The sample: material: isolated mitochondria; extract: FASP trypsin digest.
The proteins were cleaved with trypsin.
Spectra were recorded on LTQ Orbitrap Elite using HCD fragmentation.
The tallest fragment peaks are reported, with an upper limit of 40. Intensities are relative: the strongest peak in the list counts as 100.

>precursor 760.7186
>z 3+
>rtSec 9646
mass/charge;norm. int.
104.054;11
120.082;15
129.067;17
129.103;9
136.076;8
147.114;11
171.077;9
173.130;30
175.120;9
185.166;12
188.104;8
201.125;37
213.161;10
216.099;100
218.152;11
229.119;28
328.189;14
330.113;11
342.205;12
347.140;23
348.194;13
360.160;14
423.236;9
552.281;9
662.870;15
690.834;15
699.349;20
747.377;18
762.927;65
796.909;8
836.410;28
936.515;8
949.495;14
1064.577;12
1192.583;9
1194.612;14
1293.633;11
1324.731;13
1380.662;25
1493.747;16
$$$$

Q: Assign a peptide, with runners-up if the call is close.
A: {"TNMLDLVLSTNELHFETFR": 0.99}

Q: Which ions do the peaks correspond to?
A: 216.099 -> b2, 201.125 -> internal-LS, 173.130 -> internal-LS-CO, 229.119 -> internal-LD, 836.410 -> y6, 1380.662 -> y11, 347.140 -> b3, 699.349 -> y5, 747.377 -> y12^2, 1493.747 -> y12, 690.834 -> y11^2, 120.082 -> immonium F, 328.189 -> internal-DLV, 360.160 -> internal-MLD, 949.495 -> y7, 185.166 -> internal-LV-CO, 342.205 -> internal-LDL, 1293.633 -> y10, 330.113 -> b3-NH3, 104.054 -> immonium M, 213.161 -> internal-LV, 175.120 -> y1, 423.236 -> y3, 1192.583 -> y9, 552.281 -> y4, 188.104 -> a2, 796.909 -> y13^2

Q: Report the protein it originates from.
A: Septin (CDC12, A0A1D8PCY5), residues 272 to 290.

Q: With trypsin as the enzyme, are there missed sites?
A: No.

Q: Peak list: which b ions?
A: b2 and b3.

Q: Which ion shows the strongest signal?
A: The ion observed at m/z 216.099 is b2. It represents the first 2 residues (TN), charge 1+.